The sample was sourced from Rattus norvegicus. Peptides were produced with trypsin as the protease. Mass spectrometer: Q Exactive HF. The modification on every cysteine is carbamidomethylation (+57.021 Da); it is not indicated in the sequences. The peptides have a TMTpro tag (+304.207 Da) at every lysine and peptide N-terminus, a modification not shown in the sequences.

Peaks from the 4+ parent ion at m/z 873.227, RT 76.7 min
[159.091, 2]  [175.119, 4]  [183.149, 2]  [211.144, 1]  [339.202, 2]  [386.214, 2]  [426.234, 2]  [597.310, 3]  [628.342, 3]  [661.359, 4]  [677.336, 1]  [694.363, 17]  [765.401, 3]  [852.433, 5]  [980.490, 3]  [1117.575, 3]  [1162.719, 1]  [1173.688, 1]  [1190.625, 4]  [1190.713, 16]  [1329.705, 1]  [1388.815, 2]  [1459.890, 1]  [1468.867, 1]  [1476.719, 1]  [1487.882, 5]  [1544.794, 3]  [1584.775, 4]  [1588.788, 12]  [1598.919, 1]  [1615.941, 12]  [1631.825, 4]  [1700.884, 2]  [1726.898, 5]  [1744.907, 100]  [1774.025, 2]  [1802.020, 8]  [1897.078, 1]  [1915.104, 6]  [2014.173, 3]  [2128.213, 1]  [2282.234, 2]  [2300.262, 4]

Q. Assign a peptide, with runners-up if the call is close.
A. ANGNPKPTVQWLVNGDPLQSAPPNPNR (firm, 99%)

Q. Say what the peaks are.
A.
imm W	159.091
y1	175.119
internal PL-28	183.149
internal PL	211.144
internal PLQ	339.202
y3	386.214
internal PTVQ	426.234
y5	597.310
b4	661.359
y6-17	677.336
y6	694.363
y7	765.401
y8	852.433
y9	980.490
a6	1162.719
b6-17	1173.688
y11	1190.625
b6	1190.713
b8	1388.815
a9	1459.890
y14	1476.719
b9	1487.882
b10-17	1598.919
b10	1615.941
a11	1774.025
b11	1802.020
b12-18	1897.078
b12	1915.104
b13	2014.173
b14	2128.213
b16-18	2282.234
b16	2300.262

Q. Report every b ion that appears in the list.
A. b4, b6, b8, b9, b10, b11, b12, b13, b14 and b16.